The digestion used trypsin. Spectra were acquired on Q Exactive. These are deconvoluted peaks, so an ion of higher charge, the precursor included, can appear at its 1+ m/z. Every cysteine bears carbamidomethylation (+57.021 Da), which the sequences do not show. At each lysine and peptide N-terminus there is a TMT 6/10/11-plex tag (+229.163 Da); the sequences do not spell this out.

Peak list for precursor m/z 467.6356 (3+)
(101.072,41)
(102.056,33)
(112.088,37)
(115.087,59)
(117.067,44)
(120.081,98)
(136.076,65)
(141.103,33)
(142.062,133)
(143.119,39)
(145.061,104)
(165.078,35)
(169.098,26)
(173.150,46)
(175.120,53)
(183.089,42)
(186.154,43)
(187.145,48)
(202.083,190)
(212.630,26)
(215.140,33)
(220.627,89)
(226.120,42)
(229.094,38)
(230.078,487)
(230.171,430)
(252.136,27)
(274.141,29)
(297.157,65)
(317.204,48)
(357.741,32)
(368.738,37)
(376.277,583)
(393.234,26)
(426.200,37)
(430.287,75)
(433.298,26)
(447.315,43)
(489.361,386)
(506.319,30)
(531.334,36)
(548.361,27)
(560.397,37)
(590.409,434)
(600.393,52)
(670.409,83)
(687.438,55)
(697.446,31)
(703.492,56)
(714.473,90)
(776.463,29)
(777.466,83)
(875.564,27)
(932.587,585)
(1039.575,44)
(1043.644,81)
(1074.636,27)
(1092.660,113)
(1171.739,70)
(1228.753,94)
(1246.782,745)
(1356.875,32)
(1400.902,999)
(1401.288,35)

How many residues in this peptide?
It has 8 residues.

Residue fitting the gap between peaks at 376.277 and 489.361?
Difference 113.084, in line with leucine or isoleucine (L/I) (residue mass 113.084).

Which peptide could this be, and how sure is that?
{"SLTRPQLK": 0.99}

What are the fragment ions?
[(101.072, "Q immonium"), (112.088, "R-17 immonium"), (230.171, "intact tag"), (317.204, "b1"), (357.741, "y4^2+"), (376.277, "y1"), (430.287, "b2"), (489.361, "y2"), (531.334, "b3"), (600.393, "y3-17"), (670.409, "b4-17"), (687.438, "b4"), (697.446, "y4-17"), (714.473, "y4"), (1400.902, "p")]